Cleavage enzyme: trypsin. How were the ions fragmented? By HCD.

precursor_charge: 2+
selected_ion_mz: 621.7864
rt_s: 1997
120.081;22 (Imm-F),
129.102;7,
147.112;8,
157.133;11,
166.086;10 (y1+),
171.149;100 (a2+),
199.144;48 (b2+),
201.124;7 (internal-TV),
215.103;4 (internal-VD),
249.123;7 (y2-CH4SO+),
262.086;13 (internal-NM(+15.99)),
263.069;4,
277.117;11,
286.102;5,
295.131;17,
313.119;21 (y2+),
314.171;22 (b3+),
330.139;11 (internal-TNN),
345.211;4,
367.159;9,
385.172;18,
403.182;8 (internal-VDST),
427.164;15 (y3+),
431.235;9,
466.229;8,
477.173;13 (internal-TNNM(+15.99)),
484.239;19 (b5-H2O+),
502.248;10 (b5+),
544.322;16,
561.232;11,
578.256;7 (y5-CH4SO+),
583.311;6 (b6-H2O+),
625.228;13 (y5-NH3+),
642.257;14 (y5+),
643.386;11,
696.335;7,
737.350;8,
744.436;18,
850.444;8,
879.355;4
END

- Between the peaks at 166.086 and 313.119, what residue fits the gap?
  The gap is 147.033, which matches methionine (M) with oxidation, residue mass 147.035.

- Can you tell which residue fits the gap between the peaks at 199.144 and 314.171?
  The interval measures 115.027 and matches aspartate (D), residue mass 115.027.

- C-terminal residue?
  Phenylalanine, i.e. F.

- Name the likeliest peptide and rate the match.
  1. VVDSTVTNNM(+15.99)F (confidence 0.99)

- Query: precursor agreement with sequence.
  theoretical_mz=621.7872; error=-1.3 ppm.